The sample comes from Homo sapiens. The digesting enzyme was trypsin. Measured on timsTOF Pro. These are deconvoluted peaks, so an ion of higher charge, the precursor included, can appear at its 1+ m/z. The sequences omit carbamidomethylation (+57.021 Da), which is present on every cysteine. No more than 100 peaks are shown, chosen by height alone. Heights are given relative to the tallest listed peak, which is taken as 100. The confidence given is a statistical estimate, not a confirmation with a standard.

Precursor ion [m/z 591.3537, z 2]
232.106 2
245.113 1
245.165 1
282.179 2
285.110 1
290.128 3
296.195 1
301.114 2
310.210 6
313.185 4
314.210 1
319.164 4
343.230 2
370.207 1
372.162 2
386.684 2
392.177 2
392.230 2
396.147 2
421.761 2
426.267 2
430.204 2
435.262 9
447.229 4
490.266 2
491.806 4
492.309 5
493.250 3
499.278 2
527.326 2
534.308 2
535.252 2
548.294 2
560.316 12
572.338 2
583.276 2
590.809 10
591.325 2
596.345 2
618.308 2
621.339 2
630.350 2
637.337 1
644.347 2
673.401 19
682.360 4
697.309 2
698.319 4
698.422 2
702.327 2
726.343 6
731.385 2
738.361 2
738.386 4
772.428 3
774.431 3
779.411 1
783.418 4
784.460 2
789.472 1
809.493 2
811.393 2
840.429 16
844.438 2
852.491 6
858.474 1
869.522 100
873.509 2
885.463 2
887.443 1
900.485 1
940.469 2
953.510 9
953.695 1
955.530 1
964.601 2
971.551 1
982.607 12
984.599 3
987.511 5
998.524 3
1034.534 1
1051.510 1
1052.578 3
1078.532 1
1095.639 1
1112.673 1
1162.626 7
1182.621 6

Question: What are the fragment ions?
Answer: y(4) 447.229, y(5) 560.316, y(6) 673.401, y(8) 869.522, y(8) 2+ 435.262, y(9) 982.607, y(9) 2+ 491.806, b(3) 313.185, y(4)-NH3 430.204, y(8)-NH3 852.491, y(9)-H2O 964.601, b(4)-H2O 392.230

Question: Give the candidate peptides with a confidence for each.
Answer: AQLPVLLQSGR
Probability: 0.99
Other possibilities: none close